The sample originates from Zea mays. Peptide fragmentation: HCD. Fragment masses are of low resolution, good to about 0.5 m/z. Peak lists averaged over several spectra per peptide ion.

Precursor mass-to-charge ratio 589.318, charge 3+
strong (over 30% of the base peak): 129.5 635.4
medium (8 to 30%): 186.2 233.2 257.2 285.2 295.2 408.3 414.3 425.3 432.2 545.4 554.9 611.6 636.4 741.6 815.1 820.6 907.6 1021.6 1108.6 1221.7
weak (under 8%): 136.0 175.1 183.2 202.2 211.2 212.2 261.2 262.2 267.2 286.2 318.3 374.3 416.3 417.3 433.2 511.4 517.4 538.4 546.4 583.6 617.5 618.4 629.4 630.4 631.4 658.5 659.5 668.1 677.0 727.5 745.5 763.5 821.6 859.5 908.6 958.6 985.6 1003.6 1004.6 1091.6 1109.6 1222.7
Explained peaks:
175.1: y1
425.3: y3
538.4: y4
635.4: y5
318.3: y5^2+
763.5: y6
820.6: y7
907.6: y8
1021.6: y9
511.4: y9^2+
1108.6: y10
554.9: y10^2+
1221.7: y11
611.6: y11^2+
668.1: y12^2+
741.6: y13^2+
815.1: y14^2+
285.2: b2
432.2: b3
545.4: b4
658.5: b5
859.5: b7
617.5: y5-H2O
618.4: y5-NH3
1091.6: y10-NH3
267.2: b2-H2O
414.3: b3-H2O
727.5: b6-H2O
985.6: b9-H2O
257.2: a2
517.4: a4
630.4: a5
408.3: y3-NH3 or y11^3+
433.2: b3 isotope
546.4: b4 isotope
636.4: y5 isotope
659.5: b5 isotope
821.6: y7 isotope
908.6: y8 isotope
1109.6: y10 isotope
1222.7: y11 isotope
Top hit: HFFILSNSGKPIYSR
Match confidence: 99%
Calculated monoisotopic mass: 1764.9311 Da; Bond coverage: 13 of 14; Stretches of unproven order: Y13-S14